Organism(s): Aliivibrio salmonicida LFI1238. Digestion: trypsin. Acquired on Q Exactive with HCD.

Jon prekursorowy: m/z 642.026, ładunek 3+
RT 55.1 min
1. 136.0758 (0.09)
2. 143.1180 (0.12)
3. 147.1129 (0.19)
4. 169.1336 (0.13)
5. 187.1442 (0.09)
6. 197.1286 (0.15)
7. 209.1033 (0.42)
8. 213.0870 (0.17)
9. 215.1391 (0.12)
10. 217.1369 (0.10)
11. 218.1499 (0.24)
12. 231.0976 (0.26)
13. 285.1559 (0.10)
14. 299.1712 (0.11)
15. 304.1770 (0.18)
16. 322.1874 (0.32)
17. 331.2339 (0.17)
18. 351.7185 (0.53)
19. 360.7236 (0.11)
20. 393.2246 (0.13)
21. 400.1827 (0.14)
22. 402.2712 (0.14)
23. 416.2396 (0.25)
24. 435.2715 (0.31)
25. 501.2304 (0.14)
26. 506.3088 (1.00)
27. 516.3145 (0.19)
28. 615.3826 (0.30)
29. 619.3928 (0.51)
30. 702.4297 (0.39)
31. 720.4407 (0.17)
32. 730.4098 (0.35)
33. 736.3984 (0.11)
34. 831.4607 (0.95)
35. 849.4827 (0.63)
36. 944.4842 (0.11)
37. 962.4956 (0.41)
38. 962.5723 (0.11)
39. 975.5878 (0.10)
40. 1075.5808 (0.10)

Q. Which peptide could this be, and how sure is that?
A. {"HAIIAITELMTDVNALAK": "99%"}

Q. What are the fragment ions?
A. 147.1129 y1; 187.1442 int(IT-CO); 197.1286 int(IT-H2O); 209.1033 b2; 213.0870 int(TE-H2O); 215.1391 int(IT); 218.1499 y2; 231.0976 int(TE); 285.1559 int(VNA); 299.1712 int(NAL); 304.1770 b3-H2O; 322.1874 b3; 331.2339 y3; 351.7185 b7-H2O^2; 360.7236 b7^2; 400.1827 int(DVNA); 402.2712 y4; 435.2715 b4; 506.3088 b5; 516.3145 y5; 615.3826 y6; 619.3928 b6; 702.4297 b7-H2O; 720.4407 b7; 730.4098 y7; 736.3984 y14-H2O^2; 831.4607 y8; 849.4827 b8; 944.4842 y9-H2O; 962.4956 y9; 962.5723 b9; 1075.5808 y10